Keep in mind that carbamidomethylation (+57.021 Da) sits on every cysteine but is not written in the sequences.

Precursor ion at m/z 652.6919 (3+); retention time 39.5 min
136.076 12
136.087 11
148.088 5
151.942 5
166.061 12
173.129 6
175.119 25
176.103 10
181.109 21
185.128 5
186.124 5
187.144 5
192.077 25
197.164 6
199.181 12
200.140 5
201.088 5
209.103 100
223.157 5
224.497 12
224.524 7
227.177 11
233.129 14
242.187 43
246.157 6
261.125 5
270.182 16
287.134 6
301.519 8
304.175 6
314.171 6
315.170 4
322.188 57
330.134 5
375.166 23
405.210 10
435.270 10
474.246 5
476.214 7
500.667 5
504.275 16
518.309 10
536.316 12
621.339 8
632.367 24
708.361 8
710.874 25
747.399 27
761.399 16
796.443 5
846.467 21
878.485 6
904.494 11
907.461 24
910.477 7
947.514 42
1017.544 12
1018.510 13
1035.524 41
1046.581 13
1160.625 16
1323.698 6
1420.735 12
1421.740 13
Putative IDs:
#1 AHLITPYNVTVDKVTER [0.70]
#2 AHIITPYNVTVDKVTER [0.30]
I/L variants: identical fragment masses.
Precursor neutral mass: 1955.054 Da
Fragment annotation for the leading candidate: imm. Y 136.076, y1+ 175.119, a2+ 181.109, LI-CO internal 199.181, b2+ 209.103, LI internal 227.177, PY-CO internal 233.129, PY internal 261.125, y2-NH3+ 287.134, b3-H2O+ 304.175, b3+ 322.188, PYN internal 375.166, y3+ 405.210, b4+ 435.270, TPYN internal 476.214, y4+ 504.275, b5-H2O+ 518.309, b5+ 536.316, y5+ 632.367, y12++ 710.874, y6+ 747.399, y13++ 761.399, b7+ 796.443, y7+ 846.467, b8+ 910.477, y8+ 947.514, y9+ 1046.581, y10+ 1160.625, y11+ 1323.698, y12+ 1420.735, y12+ iso1 1421.740

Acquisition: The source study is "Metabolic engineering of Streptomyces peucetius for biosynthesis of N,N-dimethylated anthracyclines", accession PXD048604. Taxon: Streptomyces peucetius subsp. caesius. Protease for the digest: trypsin. Instrument = Q Exactive HF; fragmentation = HCD.